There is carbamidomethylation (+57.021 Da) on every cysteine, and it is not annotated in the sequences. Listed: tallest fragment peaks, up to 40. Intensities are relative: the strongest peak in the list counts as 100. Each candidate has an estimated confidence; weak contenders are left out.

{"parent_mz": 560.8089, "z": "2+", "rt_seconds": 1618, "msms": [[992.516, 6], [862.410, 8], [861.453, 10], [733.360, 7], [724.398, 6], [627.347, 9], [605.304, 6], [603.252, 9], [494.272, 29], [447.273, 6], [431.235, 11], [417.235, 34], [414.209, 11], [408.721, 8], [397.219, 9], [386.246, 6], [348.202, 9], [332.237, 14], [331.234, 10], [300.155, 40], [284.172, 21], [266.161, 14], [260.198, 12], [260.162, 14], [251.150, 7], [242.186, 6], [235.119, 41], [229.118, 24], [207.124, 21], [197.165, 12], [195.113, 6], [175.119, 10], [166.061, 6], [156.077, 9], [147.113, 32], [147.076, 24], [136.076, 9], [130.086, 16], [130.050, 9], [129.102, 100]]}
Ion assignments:
  147.076 y(1)
  260.162 y(2)
  397.219 y(3)
  494.272 y(4)
  992.516 y(8)
  242.186 b(2)
  627.347 b(5)
  724.398 b(6)
  861.453 b(7)
  431.235 b(7)++
  130.050 y(1)-NH3
  605.304 y(5)-NH3
  733.360 y(6)-H2O
  862.410 y(7)-NH3
  348.202 internal-PHI
Putative IDs:
1) KLQEQPHIQ	99%
Modifications: none
Formula: C49H81N15O15
Mass error: -0.4 ppm
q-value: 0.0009
Peptide ends: one end was not made by the enzyme

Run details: enzyme=trypsin. Instrument: Q Exactive.